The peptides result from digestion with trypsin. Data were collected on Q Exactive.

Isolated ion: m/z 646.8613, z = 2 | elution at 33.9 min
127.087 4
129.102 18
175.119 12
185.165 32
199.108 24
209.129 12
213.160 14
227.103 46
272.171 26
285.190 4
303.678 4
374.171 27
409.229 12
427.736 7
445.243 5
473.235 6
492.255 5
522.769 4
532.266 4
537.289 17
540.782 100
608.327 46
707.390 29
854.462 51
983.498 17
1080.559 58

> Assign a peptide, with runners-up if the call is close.
VLPEFVAQHPR
Estimated confidence: 0.99

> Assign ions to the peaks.
540.782: y9(2+)
1080.559: y9
854.462: y7
227.103: internal-PE
608.327: y5
185.165: a2
707.390: y6
374.171: internal-PEF
272.171: y2
199.108: internal-PE-CO
537.289: y4
983.498: y8
213.160: b2
175.119: y1
409.229: y3
427.736: y7(2+)
492.255: y8(2+)
532.266: y9-NH3(2+)

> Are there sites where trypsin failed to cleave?
No missed sites.

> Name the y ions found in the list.
y1, y2, y3, y4, y5, y6, y7, y8 and y9.

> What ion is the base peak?
For m/z 540.782, the assignment is y9(2+): the last 9 residues (PEFVAQHPR), charge 2+.